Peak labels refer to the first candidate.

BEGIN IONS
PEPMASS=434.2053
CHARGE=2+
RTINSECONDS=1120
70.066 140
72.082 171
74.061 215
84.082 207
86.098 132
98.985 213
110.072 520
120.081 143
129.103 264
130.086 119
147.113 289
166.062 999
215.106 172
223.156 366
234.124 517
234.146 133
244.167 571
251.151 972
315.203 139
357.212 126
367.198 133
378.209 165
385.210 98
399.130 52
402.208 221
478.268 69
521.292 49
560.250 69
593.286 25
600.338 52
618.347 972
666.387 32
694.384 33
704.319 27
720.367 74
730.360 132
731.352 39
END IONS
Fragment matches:
* 147.113 = y1 +K
* 244.167 = y2 +P
* 315.203 = y3 +A
* 478.268 = y4 +Y
* 720.367 = y7 +GGQ
* 129.103 = y1-H2O
* 130.086 = y1-NH3
* 560.250 = b6-CH4SO
* 402.208 = p-CH4SO^2+
* 70.066 = immonium P
* 84.082 = immonium K-NH3
Interpretation: M[+15.9949]GGQYAPK
Certainty: 0.99
Other candidates: nothing close
Modified residues: oxidation on M1 | Formula: C37H58N10O12S | Precursor mass error: +0.5 ppm | Backbone bonds with an ion: 5 of 7 | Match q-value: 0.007 | Protein: 40S ribosomal protein S4 (PF3D7_1105400, Q8IIU8) | Residues: 23-30 | Taxon: Plasmodium falciparum | Order taken from the database: G2-Q4

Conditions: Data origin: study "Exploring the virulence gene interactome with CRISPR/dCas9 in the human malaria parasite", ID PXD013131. Biological source: Plasmodium falciparum 3D7. The study identifies proteins associated with var virulence gene regulatory elements in Plasmodium falciparum by targeting a tagged, catalytically inactive Cas9 to var promoters or introns, cross-linking, and immunoprecipitating chromatin for label-free proteomics. A non-targeted dCas9 strain served as background control, with replicate immunoprecipitations per strain. Experimental condition: strain: 3D7. Cleavage enzyme: trypsin. Instrument used: Q Exactive HF-X. Fragmentation used: HCD.